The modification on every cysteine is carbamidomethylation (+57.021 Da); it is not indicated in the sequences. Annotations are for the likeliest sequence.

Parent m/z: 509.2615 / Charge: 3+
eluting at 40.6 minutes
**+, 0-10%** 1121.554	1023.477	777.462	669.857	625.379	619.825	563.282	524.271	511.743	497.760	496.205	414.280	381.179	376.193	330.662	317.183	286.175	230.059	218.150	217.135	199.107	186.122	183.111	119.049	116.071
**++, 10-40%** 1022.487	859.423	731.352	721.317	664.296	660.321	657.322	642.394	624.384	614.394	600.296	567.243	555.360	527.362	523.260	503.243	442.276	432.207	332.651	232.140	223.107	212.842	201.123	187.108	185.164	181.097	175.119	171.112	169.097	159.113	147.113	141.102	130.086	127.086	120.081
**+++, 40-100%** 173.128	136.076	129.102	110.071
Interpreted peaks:
y1-18 129.102
y1-17 130.086
immonium Y 136.076
y1 147.113
int(ATL) 286.175
y3-64 317.183
y6(2+) 332.651
y3 381.179
a4 414.280
y4-64 432.207
b4 442.276
y4 496.205
y5-64 503.243
a5 527.362
b5 555.360
y5 567.243
y6-64 600.296
a6 614.394
b6-18 624.384
b6 642.394
y7-64 657.322
y6 664.296
y7 721.317
Best match: RATLLSYGPADSM(+15.99)K
How sure: almost certain, 99%
Mods: oxidation on M13; Calculated monoisotopic mass: 1524.7606 Da; Error: +1.3 ppm; Share of listed intensity explained: 45%; Backbone bonds with an ion: 9 of 13; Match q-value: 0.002; Protein match: galactosylceramidase (DPMN_165280, A0A9D4IUG5); Residues: 600-613; Measured neutral mass: 1524.763 Da; Order not shown by the fragments: R1-L4, S12-M13

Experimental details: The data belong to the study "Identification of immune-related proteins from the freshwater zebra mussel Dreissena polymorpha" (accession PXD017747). Taxon: Dreissena polymorpha. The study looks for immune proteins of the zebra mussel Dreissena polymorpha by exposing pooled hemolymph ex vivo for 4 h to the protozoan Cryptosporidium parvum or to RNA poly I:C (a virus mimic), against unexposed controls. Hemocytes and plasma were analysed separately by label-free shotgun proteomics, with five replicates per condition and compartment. Cleavage enzyme: trypsin. Which instrument? Q Exactive HF.